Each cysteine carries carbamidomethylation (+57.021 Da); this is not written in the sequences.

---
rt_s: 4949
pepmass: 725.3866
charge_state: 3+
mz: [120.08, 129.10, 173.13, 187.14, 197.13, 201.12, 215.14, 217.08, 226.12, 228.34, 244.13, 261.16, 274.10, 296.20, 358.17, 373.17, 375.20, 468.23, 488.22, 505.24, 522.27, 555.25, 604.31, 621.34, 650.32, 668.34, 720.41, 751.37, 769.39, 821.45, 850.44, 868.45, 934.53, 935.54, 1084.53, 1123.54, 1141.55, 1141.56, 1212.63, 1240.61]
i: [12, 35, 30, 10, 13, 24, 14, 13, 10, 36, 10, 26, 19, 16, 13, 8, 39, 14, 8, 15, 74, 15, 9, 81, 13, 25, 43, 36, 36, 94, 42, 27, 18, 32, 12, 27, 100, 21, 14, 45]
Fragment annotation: 1141.55: b12 | 821.45: y7 | 621.34: y5 | 522.27: y4 | 1240.61: b13 | 720.41: y6 | 850.44: b9-18 | 375.20: y3 | 769.39: b8 | 751.37: b8-18 | 129.10: y1-18 | 173.13: int SL-28 | 868.45: b9 | 1123.54: b12-18 | 261.16: y2 | 668.34: b7 | 201.12: int SL | 274.10: int TDG | 934.53: y8 | 555.25: b6 | 505.24: y4-17 | 468.23: b5 | 215.14: int LT | 217.08: int TD | 650.32: b7-18 | 197.13: int LT-18 | 358.17: y3-17 | 1084.53: b11 | 120.08: immonium F | 244.13: y2-17 | 187.14: int LT-28 | 604.31: y5-17 | 373.17: int VTDG
Proposed peptide: GSSVHSLTVTDGVITVVFNNK [99%]
Elemental formula: C95H156N26O32 | Cleavages seen: 14 of 20 | From protein: PilA2 (pilA2, B6SE74) | Protein's organism: Kingella kingae | Stretches of unproven order: G1-H5, T10-D11, N20-K21

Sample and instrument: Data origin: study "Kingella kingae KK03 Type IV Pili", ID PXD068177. The sample analysed here came from Kingella kingae PYKK081. Experimental condition: strain: KK03; genotype: wild type; material: purified type IV pili; medium: chocolate agar. Proteolytic enzyme: trypsin. These spectra were measured on Orbitrap Exploris 480.